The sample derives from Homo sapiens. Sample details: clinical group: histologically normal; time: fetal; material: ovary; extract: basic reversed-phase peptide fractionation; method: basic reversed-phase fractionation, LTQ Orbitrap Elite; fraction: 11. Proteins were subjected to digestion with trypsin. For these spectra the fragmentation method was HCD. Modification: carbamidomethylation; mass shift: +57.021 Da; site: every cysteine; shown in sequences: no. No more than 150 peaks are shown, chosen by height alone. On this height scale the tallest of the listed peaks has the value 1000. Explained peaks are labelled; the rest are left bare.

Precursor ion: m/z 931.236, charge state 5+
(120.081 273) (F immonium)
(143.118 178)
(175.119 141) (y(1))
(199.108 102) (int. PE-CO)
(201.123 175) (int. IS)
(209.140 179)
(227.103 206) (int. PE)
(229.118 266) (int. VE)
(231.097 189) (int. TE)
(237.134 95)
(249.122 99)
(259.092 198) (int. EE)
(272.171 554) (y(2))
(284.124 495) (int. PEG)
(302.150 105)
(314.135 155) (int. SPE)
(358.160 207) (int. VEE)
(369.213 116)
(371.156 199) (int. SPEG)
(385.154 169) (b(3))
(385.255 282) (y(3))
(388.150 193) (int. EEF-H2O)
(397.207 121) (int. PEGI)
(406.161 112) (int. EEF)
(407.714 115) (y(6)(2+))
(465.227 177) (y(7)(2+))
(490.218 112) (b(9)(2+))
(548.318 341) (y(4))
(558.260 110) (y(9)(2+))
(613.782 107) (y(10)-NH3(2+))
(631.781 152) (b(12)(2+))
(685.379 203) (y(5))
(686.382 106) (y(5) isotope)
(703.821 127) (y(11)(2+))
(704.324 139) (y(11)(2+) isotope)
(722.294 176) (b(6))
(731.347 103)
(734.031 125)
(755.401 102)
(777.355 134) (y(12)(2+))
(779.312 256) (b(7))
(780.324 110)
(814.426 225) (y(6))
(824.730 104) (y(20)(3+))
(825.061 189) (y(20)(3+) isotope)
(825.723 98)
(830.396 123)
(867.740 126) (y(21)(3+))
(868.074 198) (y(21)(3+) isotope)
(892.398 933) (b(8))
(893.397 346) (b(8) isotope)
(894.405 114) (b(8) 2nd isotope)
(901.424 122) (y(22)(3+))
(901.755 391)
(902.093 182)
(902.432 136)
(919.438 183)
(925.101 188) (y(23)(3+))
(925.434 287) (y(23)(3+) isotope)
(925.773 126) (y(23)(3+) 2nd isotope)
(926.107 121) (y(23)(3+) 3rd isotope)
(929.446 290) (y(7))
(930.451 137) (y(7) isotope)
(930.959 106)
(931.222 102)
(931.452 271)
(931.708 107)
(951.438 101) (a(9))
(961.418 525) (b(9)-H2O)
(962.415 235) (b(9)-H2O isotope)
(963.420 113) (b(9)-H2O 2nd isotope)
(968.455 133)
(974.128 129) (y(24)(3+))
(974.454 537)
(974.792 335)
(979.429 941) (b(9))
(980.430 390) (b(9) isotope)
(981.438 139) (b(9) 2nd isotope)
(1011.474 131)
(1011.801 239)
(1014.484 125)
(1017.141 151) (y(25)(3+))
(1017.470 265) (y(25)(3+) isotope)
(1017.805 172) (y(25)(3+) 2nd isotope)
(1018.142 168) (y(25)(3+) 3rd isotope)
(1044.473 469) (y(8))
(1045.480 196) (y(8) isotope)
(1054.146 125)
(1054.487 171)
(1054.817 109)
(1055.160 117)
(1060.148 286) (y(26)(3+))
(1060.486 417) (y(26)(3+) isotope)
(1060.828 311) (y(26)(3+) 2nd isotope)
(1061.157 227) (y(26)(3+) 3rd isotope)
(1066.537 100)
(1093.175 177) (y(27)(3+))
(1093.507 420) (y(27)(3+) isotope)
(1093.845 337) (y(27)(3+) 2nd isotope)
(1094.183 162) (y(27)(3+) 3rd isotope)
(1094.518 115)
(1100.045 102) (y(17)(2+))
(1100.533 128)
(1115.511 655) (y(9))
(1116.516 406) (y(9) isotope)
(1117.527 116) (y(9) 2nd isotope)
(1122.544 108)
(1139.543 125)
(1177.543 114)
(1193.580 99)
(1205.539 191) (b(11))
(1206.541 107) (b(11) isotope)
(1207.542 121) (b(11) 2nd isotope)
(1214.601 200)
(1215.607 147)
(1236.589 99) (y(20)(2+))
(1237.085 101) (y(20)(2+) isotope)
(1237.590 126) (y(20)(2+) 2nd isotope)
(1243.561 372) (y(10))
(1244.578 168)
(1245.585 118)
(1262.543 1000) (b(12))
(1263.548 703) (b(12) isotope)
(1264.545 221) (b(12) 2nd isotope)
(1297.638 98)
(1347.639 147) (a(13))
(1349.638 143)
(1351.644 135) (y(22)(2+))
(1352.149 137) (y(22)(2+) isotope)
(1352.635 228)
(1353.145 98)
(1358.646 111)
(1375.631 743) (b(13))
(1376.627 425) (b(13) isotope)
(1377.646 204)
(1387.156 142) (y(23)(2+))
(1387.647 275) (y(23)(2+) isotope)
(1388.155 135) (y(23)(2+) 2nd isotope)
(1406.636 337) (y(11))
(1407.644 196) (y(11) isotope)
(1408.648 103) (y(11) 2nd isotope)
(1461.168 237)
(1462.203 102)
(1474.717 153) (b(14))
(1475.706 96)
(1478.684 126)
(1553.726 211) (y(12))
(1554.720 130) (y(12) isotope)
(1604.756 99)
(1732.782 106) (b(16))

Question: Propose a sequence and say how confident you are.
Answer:
1. (pyro)-QLCAEHGISPEGIVEEFATEGTDRKDVFFYQADDEHYIPR (near certain, 99%)

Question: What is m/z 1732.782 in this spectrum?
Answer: m/z 1732.782, ion b(16), the first 16 residues (QLCAEHGISPEGIVEE), charge 1+.

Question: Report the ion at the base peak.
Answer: m/z 1262.543 corresponds to b(12), i.e. the first 12 residues (QLCAEHGISPEG), charge 1+.

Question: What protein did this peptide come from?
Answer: Tubulin gamma-2 chain (TUBG2, Q9NRH3), residues 24 to 63; the same sequence is also encoded elsewhere (other genes: 1).

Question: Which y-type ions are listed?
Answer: y1, y2, y3, y4, y5, y6, y7, y8, y9, y10, y11, y12, y17, y20, y21, y22, y23, y24, y25, y26 and y27.